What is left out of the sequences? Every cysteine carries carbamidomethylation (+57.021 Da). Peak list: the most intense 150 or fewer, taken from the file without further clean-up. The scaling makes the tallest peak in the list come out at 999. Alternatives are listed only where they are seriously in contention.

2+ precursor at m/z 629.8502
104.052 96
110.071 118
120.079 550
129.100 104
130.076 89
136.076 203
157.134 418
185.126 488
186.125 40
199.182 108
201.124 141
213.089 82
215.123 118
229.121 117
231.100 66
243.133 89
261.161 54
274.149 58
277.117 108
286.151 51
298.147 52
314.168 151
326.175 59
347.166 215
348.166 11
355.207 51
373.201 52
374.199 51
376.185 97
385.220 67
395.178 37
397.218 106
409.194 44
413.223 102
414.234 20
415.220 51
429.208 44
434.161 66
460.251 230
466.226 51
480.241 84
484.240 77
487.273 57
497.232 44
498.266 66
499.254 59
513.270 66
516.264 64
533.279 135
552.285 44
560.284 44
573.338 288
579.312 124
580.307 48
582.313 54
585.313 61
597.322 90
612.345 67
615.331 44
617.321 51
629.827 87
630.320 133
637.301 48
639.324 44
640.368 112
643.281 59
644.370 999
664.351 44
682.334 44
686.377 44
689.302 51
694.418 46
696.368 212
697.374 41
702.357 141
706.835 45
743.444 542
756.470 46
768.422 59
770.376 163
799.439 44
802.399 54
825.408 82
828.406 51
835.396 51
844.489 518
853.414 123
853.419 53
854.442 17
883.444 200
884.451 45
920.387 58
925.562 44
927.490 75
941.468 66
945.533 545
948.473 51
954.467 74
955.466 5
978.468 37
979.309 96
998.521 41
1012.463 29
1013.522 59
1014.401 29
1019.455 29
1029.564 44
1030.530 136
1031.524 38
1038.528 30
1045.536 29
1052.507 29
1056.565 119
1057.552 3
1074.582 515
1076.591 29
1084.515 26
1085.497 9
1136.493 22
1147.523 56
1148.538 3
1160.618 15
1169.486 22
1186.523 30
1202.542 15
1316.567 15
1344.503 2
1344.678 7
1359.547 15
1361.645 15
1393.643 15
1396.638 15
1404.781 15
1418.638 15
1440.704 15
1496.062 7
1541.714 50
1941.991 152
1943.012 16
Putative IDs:
1. ALETTVALLGDR - 99%
PTMs: none
Calculated monoisotopic mass: 1257.6929 Da
Mass error: -5.6 ppm
Taxon: Ornithodoros moubata
Neutral mass: 1257.686 Da
Order not shown by the fragments: A1-L2, G10-R12
What each peak is: a2 at 157.134, b2 at 185.126, int. TV at 201.124, int. ET-18 at 213.089, int. ET at 231.100, int. LE at 243.133, b3 at 314.168, y3 at 347.166, y3 M+1 at 348.166, int. TTVA at 373.201, b4-18 at 397.218, y8-17^2 at 414.234, b4 at 415.220, y4 at 460.251, b5-18 at 498.266, b5 at 516.264, y5 at 573.338, y11-18^2 at 585.313, b6-18 at 597.322, b6 at 615.331, y6 at 644.370, b7 at 686.377, y7 at 743.444, b8 at 799.439, y8 at 844.489, y9 at 945.533, y10-18 at 1056.565, y10-17 at 1057.552, y10 at 1074.582

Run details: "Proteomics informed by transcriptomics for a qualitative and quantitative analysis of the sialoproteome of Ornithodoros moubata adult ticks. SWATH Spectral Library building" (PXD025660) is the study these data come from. Material from Ornithodoros moubata was analysed. Sample conditions: material: saliva; time: adult, newly moulted, 4 months old; treatment: pilocarpine-stimulated salivation. Protein digestion was performed with trypsin. Data were collected on TripleTOF 6600.